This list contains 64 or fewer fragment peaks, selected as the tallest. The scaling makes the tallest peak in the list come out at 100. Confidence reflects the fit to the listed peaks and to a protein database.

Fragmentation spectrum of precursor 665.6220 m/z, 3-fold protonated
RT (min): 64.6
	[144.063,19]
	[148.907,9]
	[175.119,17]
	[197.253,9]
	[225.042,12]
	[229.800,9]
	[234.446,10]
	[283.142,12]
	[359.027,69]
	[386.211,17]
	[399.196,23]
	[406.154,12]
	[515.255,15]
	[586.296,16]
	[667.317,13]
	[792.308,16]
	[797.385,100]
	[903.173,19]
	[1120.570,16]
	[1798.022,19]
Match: GM(+15.99)LC(+57.02)GFGAVC(+57.02)EPNAEGPGR
Match confidence: highly likely
Mods: oxidation on M2, carbamidomethylation on C4 and carbamidomethylation on C10; Error: -0.1 ppm; Share of listed intensity explained: 47%; Bonds covered: 5 of 18; From protein: Agrin (AGRN, O00468); Residues: 174-192; Measured neutral mass: 1993.844 Da
What each peak is: 175.119 y1, 386.211 y4, 515.255 y5, 586.296 y6, 797.385 y8, 399.196 y8^2, 792.308 b8-H2O

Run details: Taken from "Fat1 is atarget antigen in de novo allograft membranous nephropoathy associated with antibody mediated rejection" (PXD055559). The biological source of the sample is Homo sapiens. Recorded for this sample: material: kidney allograft glomeruli (laser-microdissected, FFPE). Digestion was done with trypsin. The peptides were measured on Q Exactive.